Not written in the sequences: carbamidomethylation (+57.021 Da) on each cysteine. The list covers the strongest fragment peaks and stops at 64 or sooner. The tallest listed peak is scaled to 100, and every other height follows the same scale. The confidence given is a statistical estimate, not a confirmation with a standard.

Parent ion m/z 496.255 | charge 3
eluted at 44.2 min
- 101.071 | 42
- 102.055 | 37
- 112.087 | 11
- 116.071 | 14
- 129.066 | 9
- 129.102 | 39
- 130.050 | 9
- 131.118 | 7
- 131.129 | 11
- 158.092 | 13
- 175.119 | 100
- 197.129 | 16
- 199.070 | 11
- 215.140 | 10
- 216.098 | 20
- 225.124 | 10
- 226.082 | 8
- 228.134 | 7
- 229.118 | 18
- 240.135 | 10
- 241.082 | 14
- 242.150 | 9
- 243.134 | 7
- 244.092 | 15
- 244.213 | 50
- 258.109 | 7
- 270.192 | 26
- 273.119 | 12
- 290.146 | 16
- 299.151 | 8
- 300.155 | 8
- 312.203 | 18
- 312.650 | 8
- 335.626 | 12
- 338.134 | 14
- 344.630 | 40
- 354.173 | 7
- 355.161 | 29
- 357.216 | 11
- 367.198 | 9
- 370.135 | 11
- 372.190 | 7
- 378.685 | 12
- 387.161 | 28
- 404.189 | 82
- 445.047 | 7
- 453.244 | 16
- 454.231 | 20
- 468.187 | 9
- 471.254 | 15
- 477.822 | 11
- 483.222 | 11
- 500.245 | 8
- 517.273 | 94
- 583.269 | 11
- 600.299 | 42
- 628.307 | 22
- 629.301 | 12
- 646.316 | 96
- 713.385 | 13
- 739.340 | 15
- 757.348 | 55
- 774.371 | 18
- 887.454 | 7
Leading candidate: NEKVELQELNDR (confident, 99%)
Modifications: none | Theoretical neutral mass: 1485.7423 Da | Explained intensity: 69% | Observed mass: 1485.743 Da
Labelled peaks: y1 = 175.119 | y5 = 646.316 | y4 = 517.273 | y3 = 404.189 | y6-NH3 = 757.348 | Imm-Q = 101.071 | b5 = 600.299 | Imm-E = 102.055 | b3-NH3 = 355.161 | y3-NH3 = 387.161 | y5-H2O = 628.307 | a2 = 216.098 | b4-NH3 = 454.231 | internal-VE = 229.118 | y6 = 774.371 | y2 = 290.146 | b4-H2O = 453.244 | b4 = 471.254 | b2 = 244.092 | b6 = 713.385 | y1-NH3 = 158.092 | y6-H2O²⁺ = 378.685 | y2-NH3 = 273.119 | Imm-R-NH3 = 112.087 | internal-EKV = 357.216 | b5-NH3 = 583.269 | internal-EL-CO = 215.140 | internal-EL-H2O = 225.124 | internal-LQ = 242.150 | y4-NH3 = 500.245 | b2-H2O = 226.082 | b3 = 372.190 | b3-H2O = 354.173 | internal-EL = 243.134 | internal-QE = 258.109 | internal-LN = 228.134 | y7 = 887.454

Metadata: Sample organism: Homo sapiens. Conditions of this sample: material: primary macrophages; treatment: influenza A virus infection (H3N2 Udorn); time: 6 h; extract: phosphopeptide enrichment (iron affinity); method: Q Exactive positive DDA top10 HCD, 110 min gradient. Fragmentation by HCD.